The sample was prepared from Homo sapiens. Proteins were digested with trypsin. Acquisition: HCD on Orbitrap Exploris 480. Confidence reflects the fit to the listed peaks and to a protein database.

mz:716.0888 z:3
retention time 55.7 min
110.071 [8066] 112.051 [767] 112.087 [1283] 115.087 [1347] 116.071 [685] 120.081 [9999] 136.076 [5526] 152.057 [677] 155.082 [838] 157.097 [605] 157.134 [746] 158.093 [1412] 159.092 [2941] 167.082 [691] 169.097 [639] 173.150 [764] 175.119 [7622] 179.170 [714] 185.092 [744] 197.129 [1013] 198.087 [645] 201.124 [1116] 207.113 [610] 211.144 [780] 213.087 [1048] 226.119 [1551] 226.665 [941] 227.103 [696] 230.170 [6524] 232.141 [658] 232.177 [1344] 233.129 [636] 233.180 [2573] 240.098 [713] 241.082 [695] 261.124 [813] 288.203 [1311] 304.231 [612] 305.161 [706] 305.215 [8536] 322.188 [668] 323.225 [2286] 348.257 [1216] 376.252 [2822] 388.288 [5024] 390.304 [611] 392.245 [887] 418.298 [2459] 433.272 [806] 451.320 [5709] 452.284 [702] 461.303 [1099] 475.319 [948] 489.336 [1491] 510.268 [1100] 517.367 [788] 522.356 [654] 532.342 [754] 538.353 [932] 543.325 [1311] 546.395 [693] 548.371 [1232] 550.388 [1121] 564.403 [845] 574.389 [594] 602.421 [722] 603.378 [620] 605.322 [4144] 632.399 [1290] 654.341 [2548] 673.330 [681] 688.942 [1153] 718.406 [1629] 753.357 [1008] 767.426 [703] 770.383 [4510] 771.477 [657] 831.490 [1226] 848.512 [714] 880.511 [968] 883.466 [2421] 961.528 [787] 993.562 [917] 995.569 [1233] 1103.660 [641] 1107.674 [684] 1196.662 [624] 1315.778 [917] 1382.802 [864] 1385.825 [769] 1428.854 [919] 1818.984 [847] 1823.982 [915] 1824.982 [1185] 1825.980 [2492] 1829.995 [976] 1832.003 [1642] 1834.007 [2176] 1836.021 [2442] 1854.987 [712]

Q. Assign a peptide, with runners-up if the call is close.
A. [TMTpro]-ANDILK[TMTpro]LPYSTFR (99%)

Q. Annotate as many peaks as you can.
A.
120.08  imm(F)
305.22  intact tag
175.12  y1
136.08  imm(Y)
770.38  y6
605.32  b3
376.25  b1
883.47  y7
718.41  b4
158.09  y1-NH3
632.40  b6²⁺
112.09  imm(R-NH3)
831.49  b5
348.26  a1
688.94  b7²⁺
510.27  y4
753.36  y6-NH3
1428.85  y9
1315.78  y8
305.16  y2-NH3
673.33  y5
322.19  y2
771.48  y10²⁺

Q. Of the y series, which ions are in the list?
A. y1, y2, y4, y5, y6, y7, y8, y9 and y10.